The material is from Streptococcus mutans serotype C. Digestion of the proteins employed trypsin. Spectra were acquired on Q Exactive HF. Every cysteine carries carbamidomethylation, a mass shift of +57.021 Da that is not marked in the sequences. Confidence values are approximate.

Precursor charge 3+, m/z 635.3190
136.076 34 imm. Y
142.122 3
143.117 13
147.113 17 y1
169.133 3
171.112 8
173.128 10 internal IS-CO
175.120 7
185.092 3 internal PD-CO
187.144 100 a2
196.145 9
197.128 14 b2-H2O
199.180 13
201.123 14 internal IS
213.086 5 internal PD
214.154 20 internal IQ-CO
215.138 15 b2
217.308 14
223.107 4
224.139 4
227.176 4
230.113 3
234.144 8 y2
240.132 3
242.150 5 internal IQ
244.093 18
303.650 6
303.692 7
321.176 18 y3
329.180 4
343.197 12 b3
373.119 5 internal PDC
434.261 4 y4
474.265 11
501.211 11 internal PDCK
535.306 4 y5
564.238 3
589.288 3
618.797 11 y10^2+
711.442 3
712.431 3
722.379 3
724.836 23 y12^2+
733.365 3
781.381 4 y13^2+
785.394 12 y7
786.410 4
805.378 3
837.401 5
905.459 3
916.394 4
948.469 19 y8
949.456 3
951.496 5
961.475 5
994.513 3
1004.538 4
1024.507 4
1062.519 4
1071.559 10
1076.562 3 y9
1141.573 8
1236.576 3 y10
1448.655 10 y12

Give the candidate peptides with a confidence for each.
TIQLPDCKYSYTISSK
Confidence: 0.99
Not ruled out: nothing close

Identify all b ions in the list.
b2 and b3.

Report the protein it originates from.
DUF1831 domain-containing protein (IGS65_002985, A0AAX1K4L7), residues 6 to 21.